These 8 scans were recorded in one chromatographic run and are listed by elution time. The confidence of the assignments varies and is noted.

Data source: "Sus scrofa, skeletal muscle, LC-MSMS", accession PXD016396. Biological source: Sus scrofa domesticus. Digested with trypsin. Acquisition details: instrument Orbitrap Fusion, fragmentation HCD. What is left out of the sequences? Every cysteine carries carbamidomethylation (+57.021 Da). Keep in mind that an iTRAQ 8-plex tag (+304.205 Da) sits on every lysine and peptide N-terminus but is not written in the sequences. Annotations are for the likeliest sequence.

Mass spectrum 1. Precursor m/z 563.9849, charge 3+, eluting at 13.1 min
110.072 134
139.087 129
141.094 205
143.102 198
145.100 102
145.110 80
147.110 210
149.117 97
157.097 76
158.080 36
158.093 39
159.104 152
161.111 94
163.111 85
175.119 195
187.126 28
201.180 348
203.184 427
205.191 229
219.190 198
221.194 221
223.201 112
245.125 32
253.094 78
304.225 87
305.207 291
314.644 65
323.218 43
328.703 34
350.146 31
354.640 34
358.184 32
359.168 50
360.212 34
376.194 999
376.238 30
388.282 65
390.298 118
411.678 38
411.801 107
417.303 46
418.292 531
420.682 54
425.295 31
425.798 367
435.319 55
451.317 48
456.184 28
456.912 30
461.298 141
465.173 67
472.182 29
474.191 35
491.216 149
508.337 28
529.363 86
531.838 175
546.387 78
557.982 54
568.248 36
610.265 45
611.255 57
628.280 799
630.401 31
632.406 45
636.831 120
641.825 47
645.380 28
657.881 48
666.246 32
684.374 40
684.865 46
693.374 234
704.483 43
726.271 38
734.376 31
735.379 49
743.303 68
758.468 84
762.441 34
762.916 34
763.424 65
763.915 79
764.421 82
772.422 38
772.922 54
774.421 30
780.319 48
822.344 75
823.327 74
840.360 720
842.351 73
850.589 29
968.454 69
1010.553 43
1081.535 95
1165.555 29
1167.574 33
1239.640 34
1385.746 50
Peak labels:
175.119: y1
376.194: y4
491.216: y5
628.280: y6
314.644: y6++
743.303: y7
840.360: y8
420.682: y8++
636.831: y9++
418.292: b1
850.589: b2
425.798: b2++
531.838: b4++
657.881: b6++
158.093: y1-NH3
245.125: y2-NH3
358.184: y4-H2O
359.168: y4-NH3
474.191: y5-NH3
610.265: y6-H2O
611.255: y6-NH3
726.271: y7-NH3
822.344: y8-H2O
823.327: y8-NH3
411.678: y8-H2O++
390.298: a1
557.982: prec-H2O+++
253.094: int. DH
350.146: int. PDH
465.173: int. PDHD
110.072: immonium H
Putative peptide: LKPDHDGGSR
Probability: 99%
Chemical formula: C58[13C]14H120N22[15N]2O22; Calculated mass: 1688.9419 Da; Matched intensity: 47%; Measured neutral mass: 1688.933 Da

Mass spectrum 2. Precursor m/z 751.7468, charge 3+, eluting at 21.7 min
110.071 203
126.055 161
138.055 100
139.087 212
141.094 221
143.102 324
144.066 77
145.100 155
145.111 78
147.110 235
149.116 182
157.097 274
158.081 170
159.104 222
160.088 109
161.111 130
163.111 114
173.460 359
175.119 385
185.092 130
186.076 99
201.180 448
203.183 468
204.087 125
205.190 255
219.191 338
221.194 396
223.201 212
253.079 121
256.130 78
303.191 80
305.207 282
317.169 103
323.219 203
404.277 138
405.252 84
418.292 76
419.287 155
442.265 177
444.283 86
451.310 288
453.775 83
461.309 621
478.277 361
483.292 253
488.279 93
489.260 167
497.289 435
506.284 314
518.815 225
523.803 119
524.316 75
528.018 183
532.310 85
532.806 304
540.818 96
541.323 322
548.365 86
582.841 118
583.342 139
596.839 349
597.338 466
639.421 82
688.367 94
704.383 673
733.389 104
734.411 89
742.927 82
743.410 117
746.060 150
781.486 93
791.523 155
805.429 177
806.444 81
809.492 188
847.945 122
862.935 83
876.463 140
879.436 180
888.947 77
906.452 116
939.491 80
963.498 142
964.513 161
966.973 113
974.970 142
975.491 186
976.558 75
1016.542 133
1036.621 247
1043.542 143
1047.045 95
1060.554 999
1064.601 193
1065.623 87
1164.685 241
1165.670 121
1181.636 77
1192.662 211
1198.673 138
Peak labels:
175.119: y1
506.284: y4
704.383: y6
805.429: y7
876.463: y8
963.498: y9
1060.554: y10
847.945: y17++
461.309: b1
809.492: b5
405.252: b5++
453.775: b6++
497.289: b7++
1064.601: b8
532.806: b8++
1192.662: b9
596.839: b9++
489.260: y4-NH3
1043.542: y10-NH3
976.558: b7-NH3
488.279: b7-H2O++
523.803: b8-H2O++
1036.621: a8
256.130: int. PSA
110.071: immonium H
597.338: b9++ isotope
Putative peptide: RPPPGPSAQPSATPTPPHR via the M+1 peak
Probability: 99%
Chemical formula: C92[13C]7H158N31[15N]O28; Calculated mass: 2251.2129 Da; Matched intensity: 36%; Measured neutral mass: 2252.219 Da (M+1 peak)

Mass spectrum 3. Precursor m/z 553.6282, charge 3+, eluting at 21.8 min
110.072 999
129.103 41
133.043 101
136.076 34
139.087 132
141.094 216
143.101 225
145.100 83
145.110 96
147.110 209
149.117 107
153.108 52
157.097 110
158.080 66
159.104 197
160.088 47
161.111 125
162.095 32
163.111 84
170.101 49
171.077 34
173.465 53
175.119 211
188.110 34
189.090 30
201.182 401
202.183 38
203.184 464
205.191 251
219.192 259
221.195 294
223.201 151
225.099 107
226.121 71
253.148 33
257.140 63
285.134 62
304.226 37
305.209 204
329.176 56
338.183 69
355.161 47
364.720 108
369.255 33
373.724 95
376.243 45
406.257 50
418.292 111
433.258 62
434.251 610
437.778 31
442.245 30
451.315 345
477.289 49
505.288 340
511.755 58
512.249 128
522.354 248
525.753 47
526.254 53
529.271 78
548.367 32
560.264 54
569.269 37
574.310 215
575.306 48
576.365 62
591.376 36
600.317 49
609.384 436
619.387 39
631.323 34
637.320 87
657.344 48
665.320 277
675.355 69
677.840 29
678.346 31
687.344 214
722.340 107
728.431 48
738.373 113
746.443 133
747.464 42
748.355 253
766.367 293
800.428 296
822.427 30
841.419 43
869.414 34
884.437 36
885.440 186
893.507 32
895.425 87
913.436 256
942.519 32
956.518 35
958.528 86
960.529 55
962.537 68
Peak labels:
451.315: y1
522.354: y2
609.384: y3
746.443: y4
373.724: y4++
893.507: y5
434.251: b1
505.288: b2
665.320: b3
766.367: b4
913.436: b5
525.753: b6++
569.269: b7++
591.376: y3-H2O
728.431: y4-H2O
364.720: y4-H2O++
748.355: b4-H2O
895.425: b5-H2O
560.264: b7-H2O++
406.257: a1
477.289: a2
637.320: a3
738.373: a4
885.440: a5
110.072: immonium H
133.043: immonium C(cam)
305.209: intact tag
526.254: b6++ isotope
Putative peptide: EACTFHSAK
Probability: 99%
Chemical formula: C58[13C]14H115N19[15N]2O21S; Calculated mass: 1657.8707 Da; Matched intensity: 44%; Measured neutral mass: 1657.863 Da

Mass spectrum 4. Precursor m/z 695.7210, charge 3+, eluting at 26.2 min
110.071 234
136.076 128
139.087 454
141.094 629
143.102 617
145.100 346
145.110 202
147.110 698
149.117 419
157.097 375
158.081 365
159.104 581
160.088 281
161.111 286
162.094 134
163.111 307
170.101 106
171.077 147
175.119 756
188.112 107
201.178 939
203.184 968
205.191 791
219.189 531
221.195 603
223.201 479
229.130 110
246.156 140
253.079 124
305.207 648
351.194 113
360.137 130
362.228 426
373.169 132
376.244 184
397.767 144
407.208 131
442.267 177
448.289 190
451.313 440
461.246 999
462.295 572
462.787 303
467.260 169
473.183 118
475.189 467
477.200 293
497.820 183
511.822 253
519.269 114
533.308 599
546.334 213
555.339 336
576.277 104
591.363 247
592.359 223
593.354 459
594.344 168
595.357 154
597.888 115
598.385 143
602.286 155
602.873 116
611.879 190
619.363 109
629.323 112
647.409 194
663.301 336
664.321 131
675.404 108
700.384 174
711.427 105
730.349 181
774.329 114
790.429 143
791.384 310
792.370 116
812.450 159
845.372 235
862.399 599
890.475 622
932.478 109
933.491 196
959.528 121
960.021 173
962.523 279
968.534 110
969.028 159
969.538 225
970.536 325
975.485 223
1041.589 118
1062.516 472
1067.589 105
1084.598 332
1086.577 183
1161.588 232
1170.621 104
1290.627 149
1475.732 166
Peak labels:
175.119: y1
246.156: y2
461.246: y4
576.277: y5
663.301: y6
862.399: y8
975.485: y9
1062.516: y10
1161.588: y11
1290.627: y12
362.228: b1
397.767: b2++
462.295: b3++
511.822: b4++
555.339: b5++
611.879: b6++
647.409: b7++
711.427: b8++
812.450: b10++
229.130: y2-NH3
774.329: y7-NH3
845.372: y8-NH3
546.334: b5-H2O++
602.873: b6-H2O++
Putative peptide: GKEVSLAQSDSQAR via the M+1 peak
Probability: 99%
Chemical formula: C73[13C]14H150N26[15N]2O30; Calculated mass: 2083.1483 Da; Matched intensity: 25%; Measured neutral mass: 2084.141 Da (M+1 peak)

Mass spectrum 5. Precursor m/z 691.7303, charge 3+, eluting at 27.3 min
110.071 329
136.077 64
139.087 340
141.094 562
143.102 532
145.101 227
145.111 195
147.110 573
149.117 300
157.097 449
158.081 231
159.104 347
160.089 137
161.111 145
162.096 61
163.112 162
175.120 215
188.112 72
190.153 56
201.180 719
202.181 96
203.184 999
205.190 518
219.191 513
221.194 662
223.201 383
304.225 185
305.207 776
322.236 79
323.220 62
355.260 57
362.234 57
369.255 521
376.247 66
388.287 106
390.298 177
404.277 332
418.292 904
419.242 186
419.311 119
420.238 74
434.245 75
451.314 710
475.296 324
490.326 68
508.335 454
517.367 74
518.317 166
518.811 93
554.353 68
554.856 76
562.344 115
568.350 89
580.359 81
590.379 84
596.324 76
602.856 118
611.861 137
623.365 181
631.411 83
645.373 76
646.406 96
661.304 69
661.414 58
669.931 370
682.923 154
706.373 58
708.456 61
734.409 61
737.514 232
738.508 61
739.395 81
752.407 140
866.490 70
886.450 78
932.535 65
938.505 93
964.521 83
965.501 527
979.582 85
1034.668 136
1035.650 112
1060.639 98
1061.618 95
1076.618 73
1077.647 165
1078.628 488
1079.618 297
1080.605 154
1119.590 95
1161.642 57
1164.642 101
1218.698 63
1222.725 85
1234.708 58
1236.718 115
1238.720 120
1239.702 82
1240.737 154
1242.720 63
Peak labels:
451.314: y1
508.335: y2
623.365: y3
752.407: y4
938.505: y6
737.514: b1
369.255: b1++
475.296: b3++
518.811: b4++
568.350: b5++
1222.725: b6
611.861: b6++
490.326: y2-H2O
734.409: y4-H2O
602.856: b6-H2O++
Putative peptide: KPDSVSVEN[+0.9840]GK
Probability: 99%
Chemical formula: C69[13C]21H153N22[15N]3O29; Calculated mass: 2072.1882 Da; Matched intensity: 16%; Measured neutral mass: 2072.169 Da

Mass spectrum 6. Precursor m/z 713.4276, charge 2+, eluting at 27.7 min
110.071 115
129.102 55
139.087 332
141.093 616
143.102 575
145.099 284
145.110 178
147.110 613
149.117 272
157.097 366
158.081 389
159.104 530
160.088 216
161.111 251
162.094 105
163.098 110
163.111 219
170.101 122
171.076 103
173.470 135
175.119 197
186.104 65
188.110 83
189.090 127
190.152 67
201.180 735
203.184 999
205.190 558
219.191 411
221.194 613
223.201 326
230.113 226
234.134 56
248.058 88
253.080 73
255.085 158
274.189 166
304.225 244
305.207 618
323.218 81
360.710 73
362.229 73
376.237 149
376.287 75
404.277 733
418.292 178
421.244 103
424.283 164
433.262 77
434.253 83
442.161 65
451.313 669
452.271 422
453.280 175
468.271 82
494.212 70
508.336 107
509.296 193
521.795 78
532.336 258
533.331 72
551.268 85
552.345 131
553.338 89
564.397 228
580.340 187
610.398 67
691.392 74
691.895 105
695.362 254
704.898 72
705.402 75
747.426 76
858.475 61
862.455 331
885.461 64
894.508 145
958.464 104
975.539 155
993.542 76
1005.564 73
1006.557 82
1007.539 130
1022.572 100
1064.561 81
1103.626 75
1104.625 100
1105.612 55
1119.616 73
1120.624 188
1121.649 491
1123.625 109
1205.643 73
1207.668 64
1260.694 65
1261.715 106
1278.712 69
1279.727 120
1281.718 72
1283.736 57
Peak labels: no assignments
Putative peptide: unassigned
Measured neutral mass: 1424.841 Da

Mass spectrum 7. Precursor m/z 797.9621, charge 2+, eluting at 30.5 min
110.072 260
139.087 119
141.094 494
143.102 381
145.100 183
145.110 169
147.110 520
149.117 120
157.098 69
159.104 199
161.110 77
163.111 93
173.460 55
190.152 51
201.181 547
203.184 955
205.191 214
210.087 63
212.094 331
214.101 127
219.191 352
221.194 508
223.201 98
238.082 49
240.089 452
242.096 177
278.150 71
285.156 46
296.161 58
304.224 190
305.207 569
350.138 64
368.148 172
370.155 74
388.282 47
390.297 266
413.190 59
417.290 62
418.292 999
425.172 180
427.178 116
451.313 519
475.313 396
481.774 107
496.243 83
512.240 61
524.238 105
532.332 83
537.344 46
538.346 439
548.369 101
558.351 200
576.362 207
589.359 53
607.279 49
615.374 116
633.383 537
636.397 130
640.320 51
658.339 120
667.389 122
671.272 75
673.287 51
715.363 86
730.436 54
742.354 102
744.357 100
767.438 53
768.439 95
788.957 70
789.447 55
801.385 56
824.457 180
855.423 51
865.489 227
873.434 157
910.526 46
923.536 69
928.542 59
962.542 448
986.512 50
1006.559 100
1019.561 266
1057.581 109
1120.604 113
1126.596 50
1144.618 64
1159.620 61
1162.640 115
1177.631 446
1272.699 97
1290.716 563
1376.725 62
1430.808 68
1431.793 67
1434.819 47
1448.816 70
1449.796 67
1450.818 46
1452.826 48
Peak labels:
451.313: y1
538.346: y2
667.389: y3
768.439: y4
865.489: y5
962.542: y6
481.774: y6++
1019.561: y7
1120.604: y8
1177.631: y9
418.292: b1
475.313: b2
576.362: b3
633.383: b4
730.436: b5
928.542: b7
1057.581: b8
1144.618: b9
1159.620: y9-H2O
558.351: b3-H2O
615.374: b4-H2O
910.526: b7-H2O
1126.596: b9-H2O
390.297: a1
548.369: a3
788.957: prec-H2O++
789.447: prec-NH3++
278.150: int. PPT-H2O
296.161: int. PPT
Putative peptide: IGTGPPTESK
Probability: 99%
Chemical formula: C56[13C]14H119N17[15N]2O22; Calculated mass: 1593.9187 Da; Matched intensity: 36%; Measured neutral mass: 1593.910 Da

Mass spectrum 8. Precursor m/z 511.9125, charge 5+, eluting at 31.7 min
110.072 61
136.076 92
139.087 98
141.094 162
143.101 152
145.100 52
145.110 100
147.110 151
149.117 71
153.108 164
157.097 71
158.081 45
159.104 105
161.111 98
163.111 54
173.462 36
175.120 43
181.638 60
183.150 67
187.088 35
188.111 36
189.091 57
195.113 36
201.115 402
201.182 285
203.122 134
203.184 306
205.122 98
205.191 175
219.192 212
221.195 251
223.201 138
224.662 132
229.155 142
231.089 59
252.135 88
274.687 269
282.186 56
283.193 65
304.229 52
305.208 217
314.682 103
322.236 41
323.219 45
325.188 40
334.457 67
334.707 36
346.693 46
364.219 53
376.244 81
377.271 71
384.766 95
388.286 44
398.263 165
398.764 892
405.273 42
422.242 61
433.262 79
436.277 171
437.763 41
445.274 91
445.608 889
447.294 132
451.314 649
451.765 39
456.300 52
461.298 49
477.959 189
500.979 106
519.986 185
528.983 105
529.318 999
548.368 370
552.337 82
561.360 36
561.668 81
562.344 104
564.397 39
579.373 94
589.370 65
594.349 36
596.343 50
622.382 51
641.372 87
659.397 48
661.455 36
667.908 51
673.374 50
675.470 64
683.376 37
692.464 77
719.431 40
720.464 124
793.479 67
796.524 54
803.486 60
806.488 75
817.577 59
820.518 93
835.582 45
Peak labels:
451.314: y1
548.368: y2
274.687: y2++
562.344: y8++
589.370: y11+++
376.244: b1
346.693: b3++
451.765: b5++
667.908: b6++
445.608: b6+++
477.959: b7+++
793.479: b9++
529.318: b9+++
561.668: b10+++
659.397: b6-NH3++
252.135: int. PPG
325.188: int. PIN
305.208: intact tag
Putative peptide: ACRPIKPPGPPINPK via the M+1 peak
Probability: 95%
Chemical formula: C95[13C]21H196N31[15N]3O27S; Calculated mass: 2553.5345 Da; Matched intensity: 34%; Measured neutral mass: 2554.526 Da (M+1 peak)